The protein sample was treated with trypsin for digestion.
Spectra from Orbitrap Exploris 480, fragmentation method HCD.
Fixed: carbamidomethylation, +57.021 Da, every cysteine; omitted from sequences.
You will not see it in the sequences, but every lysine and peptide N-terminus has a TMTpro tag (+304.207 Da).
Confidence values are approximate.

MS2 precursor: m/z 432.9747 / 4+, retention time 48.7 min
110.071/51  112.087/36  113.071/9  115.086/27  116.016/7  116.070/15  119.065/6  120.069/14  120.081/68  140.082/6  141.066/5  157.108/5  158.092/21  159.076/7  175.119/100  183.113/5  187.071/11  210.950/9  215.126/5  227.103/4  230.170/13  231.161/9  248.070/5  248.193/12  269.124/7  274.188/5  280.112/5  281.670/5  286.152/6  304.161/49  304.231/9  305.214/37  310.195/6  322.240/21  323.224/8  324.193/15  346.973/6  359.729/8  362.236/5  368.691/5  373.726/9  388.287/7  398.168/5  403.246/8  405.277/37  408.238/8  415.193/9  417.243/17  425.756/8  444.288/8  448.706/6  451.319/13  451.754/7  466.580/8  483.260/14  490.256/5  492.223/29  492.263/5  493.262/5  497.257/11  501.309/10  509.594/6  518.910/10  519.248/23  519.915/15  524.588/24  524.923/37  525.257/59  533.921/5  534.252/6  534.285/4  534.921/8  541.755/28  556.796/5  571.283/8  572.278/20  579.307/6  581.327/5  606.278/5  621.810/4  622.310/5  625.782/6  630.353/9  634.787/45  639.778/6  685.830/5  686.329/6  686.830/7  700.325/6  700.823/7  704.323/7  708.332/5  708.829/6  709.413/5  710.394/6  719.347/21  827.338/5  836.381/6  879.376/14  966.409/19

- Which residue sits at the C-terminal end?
  Arginine [R].

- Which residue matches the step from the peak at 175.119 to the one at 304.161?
  gap=129.042; residue=glutamate (E); residue mass=129.043

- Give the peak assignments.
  {"175.119": "y1", "304.161": "y2", "368.691": "y5^2", "448.706": "y6^2", "492.223": "y7^2", "541.755": "y8^2", "606.278": "y9^2", "634.787": "y10^2", "231.161": "b1^2", "324.193": "b3^2", "373.726": "b4^2", "417.243": "b5^2", "497.257": "b6^2", "157.108": "y1-H2O", "158.092": "y1-NH3", "286.152": "y2-H2O", "415.193": "y3-H2O", "572.278": "y4-NH3", "719.347": "y5-NH3", "879.376": "y6-NH3", "966.409": "y7-NH3", "625.782": "y10-H2O^2", "501.309": "b2-NH3", "630.353": "b3-NH3", "408.238": "b5-H2O^2", "159.076": "internal GE-CO", "187.071": "internal GE", "248.070": "internal SC", "112.087": "immonium R-NH3", "120.081": "immonium F", "305.214": "tag ion"}

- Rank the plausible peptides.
  RGEVSCFREER (confidence 99%)